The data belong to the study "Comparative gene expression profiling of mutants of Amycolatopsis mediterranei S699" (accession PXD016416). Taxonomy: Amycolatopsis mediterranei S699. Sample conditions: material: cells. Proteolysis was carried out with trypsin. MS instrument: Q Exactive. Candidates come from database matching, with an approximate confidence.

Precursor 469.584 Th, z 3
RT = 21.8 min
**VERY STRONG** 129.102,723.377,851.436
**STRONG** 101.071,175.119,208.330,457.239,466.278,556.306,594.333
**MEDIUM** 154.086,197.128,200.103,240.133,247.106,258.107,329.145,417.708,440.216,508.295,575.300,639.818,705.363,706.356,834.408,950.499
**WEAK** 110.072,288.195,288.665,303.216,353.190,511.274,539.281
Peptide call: KEGAAVQEQYKR, 0.99
Elemental formula: C60H99N19O20
Matched intensity: 74%
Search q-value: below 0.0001
Protein: Glycosyl transferase (RAM_01175, A0A9R0U5N7)
Location: 611-622
Taxon: Amycolatopsis mediterranei
Ions assigned: 101.07: imm. Q, 175.12: y1, 200.10: internal GAA, 240.13: b2-H2O, 258.11: internal QE, 303.22: y2, 329.15: internal EGAA, 353.19: y5-H2O(2+), 417.71: y6-NH3(2+), 440.22: b5-NH3, 457.24: b5, 466.28: y3, 511.27: y8(2+), 539.28: b6-NH3, 556.31: b6, 575.30: y10(2+), 594.33: y4, 639.82: y11(2+), 705.36: y5-H2O, 706.36: y5-NH3, 723.38: y5, 834.41: y6-NH3, 851.44: y6, 950.50: y7